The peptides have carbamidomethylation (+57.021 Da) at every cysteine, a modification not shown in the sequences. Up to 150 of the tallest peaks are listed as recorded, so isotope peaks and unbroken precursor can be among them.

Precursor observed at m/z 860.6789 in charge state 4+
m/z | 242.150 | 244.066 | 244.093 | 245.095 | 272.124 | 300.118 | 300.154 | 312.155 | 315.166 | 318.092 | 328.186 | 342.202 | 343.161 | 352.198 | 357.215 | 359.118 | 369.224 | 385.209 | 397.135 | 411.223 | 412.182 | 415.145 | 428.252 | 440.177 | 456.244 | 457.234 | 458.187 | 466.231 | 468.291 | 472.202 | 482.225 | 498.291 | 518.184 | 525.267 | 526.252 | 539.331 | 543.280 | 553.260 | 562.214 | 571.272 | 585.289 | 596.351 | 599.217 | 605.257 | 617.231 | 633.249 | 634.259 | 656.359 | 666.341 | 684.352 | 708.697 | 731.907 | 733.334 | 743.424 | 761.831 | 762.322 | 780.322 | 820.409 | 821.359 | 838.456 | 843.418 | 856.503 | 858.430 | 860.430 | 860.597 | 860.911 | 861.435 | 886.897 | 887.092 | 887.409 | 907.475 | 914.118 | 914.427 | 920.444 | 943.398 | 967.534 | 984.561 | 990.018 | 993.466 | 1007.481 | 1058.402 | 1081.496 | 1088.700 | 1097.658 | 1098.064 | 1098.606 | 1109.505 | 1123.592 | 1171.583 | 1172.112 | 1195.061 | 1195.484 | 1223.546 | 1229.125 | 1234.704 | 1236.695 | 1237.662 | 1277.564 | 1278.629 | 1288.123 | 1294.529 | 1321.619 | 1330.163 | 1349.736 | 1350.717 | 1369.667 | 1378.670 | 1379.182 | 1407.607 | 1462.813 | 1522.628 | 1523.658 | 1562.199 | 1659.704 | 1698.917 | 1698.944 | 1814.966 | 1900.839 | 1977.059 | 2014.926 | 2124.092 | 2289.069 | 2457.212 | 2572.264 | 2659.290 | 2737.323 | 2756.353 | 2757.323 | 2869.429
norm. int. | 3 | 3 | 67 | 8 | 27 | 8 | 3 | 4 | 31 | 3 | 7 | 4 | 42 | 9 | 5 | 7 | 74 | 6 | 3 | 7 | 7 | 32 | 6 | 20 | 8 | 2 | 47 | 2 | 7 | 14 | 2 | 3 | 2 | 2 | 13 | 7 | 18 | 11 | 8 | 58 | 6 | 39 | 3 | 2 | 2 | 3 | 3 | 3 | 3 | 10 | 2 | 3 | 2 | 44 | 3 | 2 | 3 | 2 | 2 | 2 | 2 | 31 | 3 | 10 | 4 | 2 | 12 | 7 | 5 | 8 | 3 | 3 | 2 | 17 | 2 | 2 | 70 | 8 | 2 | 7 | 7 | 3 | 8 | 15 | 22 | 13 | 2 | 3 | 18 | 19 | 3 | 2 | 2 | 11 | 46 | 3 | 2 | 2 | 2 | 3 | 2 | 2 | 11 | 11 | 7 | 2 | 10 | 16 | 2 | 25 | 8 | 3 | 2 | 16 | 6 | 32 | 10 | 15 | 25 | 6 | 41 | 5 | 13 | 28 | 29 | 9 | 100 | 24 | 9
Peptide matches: {"DAGVDIIPSN[Deamidated]DFAFYDHVLDHIQLFGAVPPR": 0.95}
Explained intensity: 73%
Cleavages seen: 24 of 30
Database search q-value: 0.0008
Organism: Verticillium dahliae
Identified fragments:
2756.353 → y24
369.224 → y3
984.561 → y9
244.093 → b3
571.272 → b6
458.187 → b5
1234.704 → y11
743.424 → y7
343.161 → b4
2124.092 → y18
596.351 → y6
1698.944 → y15
415.145 → PSN[Deamidated]D internal
315.166 → a4
856.503 → y8
2659.290 → y23
2572.264 → y22
272.124 → GVD internal
1462.813 → y13
1977.059 → y17
1098.064 → y19(2+)
440.177 → b5-H2O
543.280 → a6
1379.182 → y24(2+) isotope
1097.658 → y10
2457.212 → y21
1349.736 → y12
553.260 → b6-H2O
1229.125 → y21(2+)
1330.163 → y23(2+)
1378.670 → y24(2+)
684.352 → b7
352.198 → y3-NH3
2869.429 → y25
562.214 → PSN[Deamidated]DF internal
245.095 → b3 isotope
300.118 → PSN[Deamidated] internal
539.331 → y5
468.291 → y4
328.186 → VDI internal
385.209 → GVDI internal
887.092 → y23(3+)
342.202 → DII internal
656.359 → a7
666.341 → b7-H2O
242.150 → IQ internal
907.475 → y16(2+)
633.249 → PSN[Deamidated]DFA internal
731.907 → y13(2+)
318.092 → SN[Deamidated]D internal
967.534 → y9-NH3
1321.619 → y23-NH3(2+)
1369.667 → y24-H2O(2+)
708.697 → y18(3+)

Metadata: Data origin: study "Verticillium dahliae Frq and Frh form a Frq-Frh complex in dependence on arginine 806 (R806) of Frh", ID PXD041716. Sample from Verticillium dahliae JR2. Recorded for this sample: strain: JR2; material: mycelium; medium: simulated xylem medium; time: 2 days; extract: GFP pull-down eluate. Cleaved with trypsin. The instrument used was Q Exactive HF. Charge deconvolution was applied to those fragments whose charge was readable.